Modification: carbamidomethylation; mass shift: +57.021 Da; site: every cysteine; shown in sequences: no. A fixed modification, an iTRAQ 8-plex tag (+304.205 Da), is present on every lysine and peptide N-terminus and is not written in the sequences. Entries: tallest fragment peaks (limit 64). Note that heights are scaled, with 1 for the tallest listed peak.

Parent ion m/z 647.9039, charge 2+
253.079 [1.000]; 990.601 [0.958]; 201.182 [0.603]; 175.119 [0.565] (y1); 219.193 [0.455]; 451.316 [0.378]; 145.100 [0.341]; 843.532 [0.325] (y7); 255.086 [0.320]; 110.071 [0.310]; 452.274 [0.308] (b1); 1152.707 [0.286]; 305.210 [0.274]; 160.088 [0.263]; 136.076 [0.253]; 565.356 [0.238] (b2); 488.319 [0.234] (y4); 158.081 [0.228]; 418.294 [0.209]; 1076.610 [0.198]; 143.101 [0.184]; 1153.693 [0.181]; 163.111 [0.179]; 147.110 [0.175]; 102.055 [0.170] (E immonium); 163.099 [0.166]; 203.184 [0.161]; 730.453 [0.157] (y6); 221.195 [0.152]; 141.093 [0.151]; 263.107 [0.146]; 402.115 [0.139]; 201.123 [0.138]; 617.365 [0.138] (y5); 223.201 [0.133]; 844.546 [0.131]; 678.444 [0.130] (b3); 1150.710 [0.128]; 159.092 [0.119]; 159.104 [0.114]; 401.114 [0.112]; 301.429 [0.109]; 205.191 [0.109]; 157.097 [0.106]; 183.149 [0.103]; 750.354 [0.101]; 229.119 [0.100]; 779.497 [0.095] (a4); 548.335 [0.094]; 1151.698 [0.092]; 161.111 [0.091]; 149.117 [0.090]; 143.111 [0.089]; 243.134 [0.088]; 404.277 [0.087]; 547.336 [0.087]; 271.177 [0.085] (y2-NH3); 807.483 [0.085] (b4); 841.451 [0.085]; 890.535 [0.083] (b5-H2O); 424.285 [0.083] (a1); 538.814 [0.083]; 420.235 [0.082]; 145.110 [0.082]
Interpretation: FLIETVIR (confidence 0.98)
PTMs: only the fixed ones | Elemental formula: C54[13C]7H103N14[15N]O15 | Mass error: -2.4 ppm | Intensity explained: 21% | Cleavages seen: 5 of 7 | Protein match: Neuroglobin (Ngb, A0A221SE84) | Position in protein: 135-142 | Precursor neutral mass: 1293.793 Da | Residues the ladder does not order: T5-I7

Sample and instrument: The sample was taken from Penaeus vannamei. Recorded for this sample: material: hepatopancreas; treatment: white spot syndrome virus infection; time: 12 h post infection. Cleavage enzyme: trypsin. Acquisition was done on Q Exactive HF.